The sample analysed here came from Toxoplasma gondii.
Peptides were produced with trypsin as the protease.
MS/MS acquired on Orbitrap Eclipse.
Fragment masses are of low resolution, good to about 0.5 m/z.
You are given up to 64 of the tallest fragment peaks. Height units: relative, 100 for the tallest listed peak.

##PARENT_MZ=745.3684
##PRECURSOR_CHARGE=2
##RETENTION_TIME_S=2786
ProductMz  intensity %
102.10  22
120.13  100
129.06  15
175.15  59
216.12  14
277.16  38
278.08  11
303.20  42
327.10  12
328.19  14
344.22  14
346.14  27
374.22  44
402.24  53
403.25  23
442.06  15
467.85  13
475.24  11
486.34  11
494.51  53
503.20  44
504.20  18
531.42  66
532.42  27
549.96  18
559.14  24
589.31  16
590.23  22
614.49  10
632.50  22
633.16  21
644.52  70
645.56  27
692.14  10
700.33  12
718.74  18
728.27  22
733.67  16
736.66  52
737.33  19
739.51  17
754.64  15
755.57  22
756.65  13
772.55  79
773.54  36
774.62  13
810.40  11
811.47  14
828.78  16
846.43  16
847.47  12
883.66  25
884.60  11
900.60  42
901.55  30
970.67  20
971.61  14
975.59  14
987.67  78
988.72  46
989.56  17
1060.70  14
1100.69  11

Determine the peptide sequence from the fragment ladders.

The precursor appears at m/z 745.3684 with charge 2+; its neutral mass is 1488.722 Da.

We read the y series from the C-terminus, starting from water plus a proton (19.018):
y1 175.15: +156.13 = R
y2 303.20: +128.05 = K/Q
y3 402.24: +99.04 = V
y4 531.42: +129.18 = E
y5 644.52: +113.10 = L/I
y6 772.55: +128.03 = K/Q
y7 900.60: +128.05 = K/Q
y8 987.67: +87.07 = S
What remains between the final y ion and the whole peptide (MH+)? 502.06 = an unread stretch

Here is the b series, read from the N-terminus and starting from a proton (1.007):
b(n) 374.22: +373.21 = an unread stretch
b(n) 503.20: +128.98 = E
b(n) 590.23: +87.03 = S
b(n) 846.43: +256.20 = a mass that would fit K/Q + K/Q

Reading, N- to C-terminus: [373.21]ES(K/Q)(K/Q)LEV(K/Q)R (unresolved stretches are given as masses). Mass does not tell L from I, so L stands for either.

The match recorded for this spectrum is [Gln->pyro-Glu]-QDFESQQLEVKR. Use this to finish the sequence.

Gap 373.21 -> [Gln->pyro-Glu]-QDF (373.127)
The whole peptide comes to 1488.721 Da, against 1488.722 measured.

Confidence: 99%
Assigned peaks: 120.13 (imm(F)); 175.15 (y1+); 303.20 (y2+); 346.14 (a3+); 374.22 (b3+); 402.24 (y3+); 475.24 (a4+); 494.51 (y8++); 503.20 (b4+); 504.20 (b4+ isotope); 531.42 (y4+); 532.42 (y4+ isotope); 559.14 (y9++); 590.23 (b5+); 632.50 (y10++); 644.52 (y5+); 645.56 (y5+ isotope); 700.33 (b6-H2O+); 736.66 (precursor-H2O++); 772.55 (y6+); 773.54 (y6+ isotope); 846.43 (b7+); 900.60 (y7+); 901.55 (y7+ isotope); 987.67 (y8+); 988.72 (y8+ isotope)